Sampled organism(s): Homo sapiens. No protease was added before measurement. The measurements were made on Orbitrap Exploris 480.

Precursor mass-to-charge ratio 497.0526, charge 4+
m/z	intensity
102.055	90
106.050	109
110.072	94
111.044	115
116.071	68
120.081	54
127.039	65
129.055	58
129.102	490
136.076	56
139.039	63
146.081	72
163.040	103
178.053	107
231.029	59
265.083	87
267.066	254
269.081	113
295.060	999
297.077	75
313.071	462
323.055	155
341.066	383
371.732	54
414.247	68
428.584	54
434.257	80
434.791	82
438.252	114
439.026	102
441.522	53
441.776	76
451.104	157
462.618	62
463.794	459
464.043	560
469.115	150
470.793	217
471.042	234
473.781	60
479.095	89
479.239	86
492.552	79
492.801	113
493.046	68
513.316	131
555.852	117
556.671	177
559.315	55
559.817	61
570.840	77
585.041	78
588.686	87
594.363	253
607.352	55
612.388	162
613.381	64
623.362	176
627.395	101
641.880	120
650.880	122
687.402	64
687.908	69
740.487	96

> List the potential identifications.
SRAVVVKKIETRDGKLVS, probability 99%

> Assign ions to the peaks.
106.050  y(1)
438.252  y(8)^2
559.315  y(10)^2
623.362  y(11)^2
414.247  b(4)
513.316  b(5)
612.388  b(6)
740.487  b(7)
434.791  b(8)^2
555.852  b(10)^2
556.671  b(15)^3
594.363  b(16)^3
627.395  b(17)^3
492.552  prec-H2O^4
492.801  prec-NH3^4
102.055  Imm-E
559.817  y(10)^2 iso1

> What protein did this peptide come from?
Keratin, type II cytoskeletal 8 (KRT8, P05787), residues 458 to 475.